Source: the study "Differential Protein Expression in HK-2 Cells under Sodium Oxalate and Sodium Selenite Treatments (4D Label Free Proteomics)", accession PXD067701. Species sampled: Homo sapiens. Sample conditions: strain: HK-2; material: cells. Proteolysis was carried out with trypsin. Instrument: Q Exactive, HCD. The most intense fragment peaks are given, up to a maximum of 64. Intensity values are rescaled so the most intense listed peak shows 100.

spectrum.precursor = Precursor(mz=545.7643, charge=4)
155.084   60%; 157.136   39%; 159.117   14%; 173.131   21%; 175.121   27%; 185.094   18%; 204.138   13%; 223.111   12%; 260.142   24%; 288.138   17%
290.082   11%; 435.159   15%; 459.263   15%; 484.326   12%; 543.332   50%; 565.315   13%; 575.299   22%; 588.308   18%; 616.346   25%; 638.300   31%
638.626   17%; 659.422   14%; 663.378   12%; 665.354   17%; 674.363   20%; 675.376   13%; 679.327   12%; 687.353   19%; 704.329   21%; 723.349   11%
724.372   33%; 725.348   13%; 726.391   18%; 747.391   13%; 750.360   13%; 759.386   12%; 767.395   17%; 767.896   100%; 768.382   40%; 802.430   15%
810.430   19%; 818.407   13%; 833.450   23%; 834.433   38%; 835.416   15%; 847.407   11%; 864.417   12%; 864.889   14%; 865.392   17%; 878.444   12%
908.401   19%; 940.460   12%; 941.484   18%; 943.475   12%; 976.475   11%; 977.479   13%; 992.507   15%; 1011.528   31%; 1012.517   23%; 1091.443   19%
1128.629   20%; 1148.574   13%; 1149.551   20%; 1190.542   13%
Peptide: GPLPSNGVMHVDEC(cam)VEFHR
Confidence: 90%
Error: +15.7 ppm; Matched intensity: 19%; Precursor neutral mass: 2179.028 Da; Residues the ladder does not order: G1-P2, N6-H10, D12-E13, V15-H18
Annotation: 155.084 is b2, 638.300 is y16^3+, 175.121 is y1, 1091.443 is y8, 687.353 is y5, 908.401 is y15^2+, 865.392 is y14^2+ M+1, 835.416 is b9-H2O, 864.889 is y14^2+, 1190.542 is y9, 847.407 is y6